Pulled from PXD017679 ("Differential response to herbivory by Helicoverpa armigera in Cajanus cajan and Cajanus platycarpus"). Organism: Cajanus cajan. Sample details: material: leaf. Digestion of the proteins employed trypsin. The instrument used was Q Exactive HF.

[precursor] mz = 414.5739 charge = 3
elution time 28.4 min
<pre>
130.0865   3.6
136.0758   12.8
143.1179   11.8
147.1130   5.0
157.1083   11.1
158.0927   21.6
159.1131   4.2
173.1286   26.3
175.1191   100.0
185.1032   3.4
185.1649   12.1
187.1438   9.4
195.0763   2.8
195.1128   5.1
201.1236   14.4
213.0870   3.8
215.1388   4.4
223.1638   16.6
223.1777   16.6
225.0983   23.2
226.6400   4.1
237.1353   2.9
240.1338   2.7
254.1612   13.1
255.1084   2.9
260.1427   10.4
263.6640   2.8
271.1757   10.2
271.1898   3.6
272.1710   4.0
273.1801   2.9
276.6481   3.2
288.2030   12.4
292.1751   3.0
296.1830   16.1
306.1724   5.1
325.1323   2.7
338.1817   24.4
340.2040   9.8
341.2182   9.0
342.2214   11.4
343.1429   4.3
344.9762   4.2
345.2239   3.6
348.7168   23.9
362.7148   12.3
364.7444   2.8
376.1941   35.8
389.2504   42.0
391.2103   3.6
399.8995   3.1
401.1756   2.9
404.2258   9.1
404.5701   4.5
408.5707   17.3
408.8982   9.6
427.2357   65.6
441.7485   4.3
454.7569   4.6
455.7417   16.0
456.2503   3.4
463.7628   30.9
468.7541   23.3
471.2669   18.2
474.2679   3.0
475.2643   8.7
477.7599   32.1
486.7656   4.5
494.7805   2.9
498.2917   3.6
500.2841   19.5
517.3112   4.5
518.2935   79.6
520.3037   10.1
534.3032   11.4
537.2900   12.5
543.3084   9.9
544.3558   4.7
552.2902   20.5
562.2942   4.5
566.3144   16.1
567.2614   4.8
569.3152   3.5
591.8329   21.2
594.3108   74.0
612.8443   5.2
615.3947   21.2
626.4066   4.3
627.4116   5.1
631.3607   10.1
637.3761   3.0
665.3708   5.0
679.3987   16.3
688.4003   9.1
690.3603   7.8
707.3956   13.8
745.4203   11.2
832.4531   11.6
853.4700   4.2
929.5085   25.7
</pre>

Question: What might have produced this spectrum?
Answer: {"RRPSGGIETLR": "secure"}

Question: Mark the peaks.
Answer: {"157.1083": "b2++", "158.0927": "y1-NH3+", "175.1191": "y1+", "187.1438": "internal TL-CO", "215.1388": "internal TL", "254.1612": "internal RP", "271.1757": "y2-NH3+", "288.2030": "y2+", "296.1830": "b2-NH3+", "306.1724": "b6++", "362.7148": "b7++", "389.2504": "y3+", "408.5707": "parent-H2O+++", "408.8982": "parent-NH3+++", "427.2357": "b8++", "456.2503": "y9-H2O++", "468.7541": "b9-H2O++", "477.7599": "b9++", "500.2841": "y4-H2O+", "518.2935": "y4+", "534.3032": "b10++", "537.2900": "b5-NH3+", "543.3084": "y10++", "594.3108": "b6-NH3+", "688.4003": "y6+", "707.3956": "b7-NH3+", "745.4203": "y7+", "832.4531": "y8+", "853.4700": "b8+", "929.5085": "y9+"}

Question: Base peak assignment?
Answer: m/z 175.1191 corresponds to y1+, i.e. the last residue (R), charge 1+.

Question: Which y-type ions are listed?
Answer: y1, y2, y3, y4, y6, y7, y8, y9 and y10.

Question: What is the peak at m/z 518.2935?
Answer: The ion y4+ accounts for m/z 518.2935: the last 4 residues (ETLR), charge 1+.

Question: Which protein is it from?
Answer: phosphoenolpyruvate carboxylase (KK1_026796, A0A151S965), residues 759 to 769; it is shared, with other genes numbering 1.